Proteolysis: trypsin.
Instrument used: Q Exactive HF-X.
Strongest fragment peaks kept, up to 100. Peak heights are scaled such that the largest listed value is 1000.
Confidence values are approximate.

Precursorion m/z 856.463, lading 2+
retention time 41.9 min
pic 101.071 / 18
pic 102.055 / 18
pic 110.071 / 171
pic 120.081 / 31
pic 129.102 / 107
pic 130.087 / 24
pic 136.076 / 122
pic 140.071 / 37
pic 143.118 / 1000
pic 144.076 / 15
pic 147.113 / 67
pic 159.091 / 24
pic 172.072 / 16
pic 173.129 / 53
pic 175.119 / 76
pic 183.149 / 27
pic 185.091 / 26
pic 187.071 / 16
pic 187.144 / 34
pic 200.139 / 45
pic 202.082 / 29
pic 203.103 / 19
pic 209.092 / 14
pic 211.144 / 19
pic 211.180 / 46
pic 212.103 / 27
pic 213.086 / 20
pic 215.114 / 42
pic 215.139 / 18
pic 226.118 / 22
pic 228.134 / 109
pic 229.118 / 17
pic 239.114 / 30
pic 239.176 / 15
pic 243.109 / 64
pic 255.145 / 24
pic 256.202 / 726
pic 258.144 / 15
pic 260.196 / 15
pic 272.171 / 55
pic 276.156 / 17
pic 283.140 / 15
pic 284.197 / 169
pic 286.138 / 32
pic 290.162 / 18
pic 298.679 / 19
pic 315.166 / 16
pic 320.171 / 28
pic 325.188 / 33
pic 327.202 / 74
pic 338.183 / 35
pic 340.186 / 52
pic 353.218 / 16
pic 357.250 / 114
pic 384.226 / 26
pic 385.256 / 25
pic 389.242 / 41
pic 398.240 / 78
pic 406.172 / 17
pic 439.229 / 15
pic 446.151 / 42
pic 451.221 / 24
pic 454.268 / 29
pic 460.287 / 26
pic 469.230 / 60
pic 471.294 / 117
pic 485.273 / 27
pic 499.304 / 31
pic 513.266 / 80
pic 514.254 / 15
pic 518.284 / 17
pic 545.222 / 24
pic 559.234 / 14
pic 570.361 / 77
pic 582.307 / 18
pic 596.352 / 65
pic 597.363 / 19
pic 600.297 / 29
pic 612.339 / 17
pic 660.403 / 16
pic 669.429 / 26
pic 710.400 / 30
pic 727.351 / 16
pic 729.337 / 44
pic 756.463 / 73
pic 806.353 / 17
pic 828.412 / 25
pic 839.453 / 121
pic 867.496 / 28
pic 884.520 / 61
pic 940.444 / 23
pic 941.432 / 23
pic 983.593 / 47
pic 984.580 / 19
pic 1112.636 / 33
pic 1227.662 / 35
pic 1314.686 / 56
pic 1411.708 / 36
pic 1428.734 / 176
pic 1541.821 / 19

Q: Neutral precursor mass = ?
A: 1710.911 Da, found by subtracting 1.00728 from the m/z and multiplying the difference by 2.

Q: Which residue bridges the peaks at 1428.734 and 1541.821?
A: A gap of 113.087 fits leucine or isoleucine (L/I), residue mass 113.084.

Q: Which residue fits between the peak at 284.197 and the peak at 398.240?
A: Subtraction gives 114.043, which matches the residue mass of asparagine (N) (114.043).

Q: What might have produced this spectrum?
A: [+57.0215]-IINSDEVQSVVNPIK
ID confidence: 85%

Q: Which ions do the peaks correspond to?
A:
- a1, 143.118
- a2, 256.202
- y13, 1428.734
- b2, 284.197
- y4, 471.294
- y3, 357.250
- IN internal, 228.134
- y1-H2O, 129.102
- b3, 398.240
- y5, 570.361
- y7, 756.463
- y1, 147.113
- y8, 884.520
- y12, 1314.686
- y9, 983.593
- IN-CO internal, 200.139
- b6, 729.337
- NSDE internal, 446.151
- y13-NH3, 1411.708
- y11, 1227.662
- y10, 1112.636
- NPI internal, 325.188
- y4-NH3, 454.268
- b5, 600.297
- NS internal, 202.082
- y8-NH3, 867.496
- NP internal, 212.103
- PI-CO internal, 183.149
- b4, 485.273
- y6, 669.429
- b7, 828.412
- y1-NH3, 130.087
- PI internal, 211.144
- y14, 1541.821
- imm E, 102.055
- imm Q, 101.071
- EV internal, 229.118
- INS internal, 315.166
- y2, 260.196

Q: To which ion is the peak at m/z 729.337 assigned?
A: The signal at m/z 729.337 corresponds to b6, namely the first 6 residues (IINSDE), charge 1+.

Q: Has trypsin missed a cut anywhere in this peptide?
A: It has none.